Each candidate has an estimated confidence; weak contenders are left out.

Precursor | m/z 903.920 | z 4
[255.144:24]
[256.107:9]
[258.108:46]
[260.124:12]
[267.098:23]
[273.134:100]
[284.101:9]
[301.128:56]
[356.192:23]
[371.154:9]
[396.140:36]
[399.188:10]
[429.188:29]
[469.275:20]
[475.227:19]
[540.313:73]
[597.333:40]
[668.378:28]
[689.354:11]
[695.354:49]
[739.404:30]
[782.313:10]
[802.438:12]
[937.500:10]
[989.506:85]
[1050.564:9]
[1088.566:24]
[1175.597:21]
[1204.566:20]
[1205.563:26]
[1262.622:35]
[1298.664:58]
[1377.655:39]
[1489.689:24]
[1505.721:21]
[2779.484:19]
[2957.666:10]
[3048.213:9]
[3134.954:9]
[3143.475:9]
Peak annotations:
| m/z | ion |
|---|---|
| 255.144 | y2 |
| 273.134 | internal NW-CO |
| 301.128 | internal NW |
| 356.192 | y3 |
| 429.188 | internal NWQ |
| 469.275 | y4 |
| 540.313 | y5 |
| 597.333 | y6 |
| 668.378 | y7 |
| 739.404 | y8 |
| 989.506 | y10 |
| 1088.566 | y11 |
| 1175.597 | y12 |
| 1262.622 | y13 |
| 1377.655 | y14 |
| 1505.721 | y15 |
Top candidate: MSFSFLNYAQSSQC[Carbamidomethyl]RNWQDSSVSYAAGALTVH (good, 90%)
PTMs: carbamidomethylation on C14
Chemical formula: C157H230N44O51S2
Calculated monoisotopic mass: 3611.6198 Da
Cleavages seen: 13 of 31

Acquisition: The specimen is from Homo sapiens. The sample: method: SILAC spike-in standard, Q Exactive LC-MS/MS. Fragmented using HCD.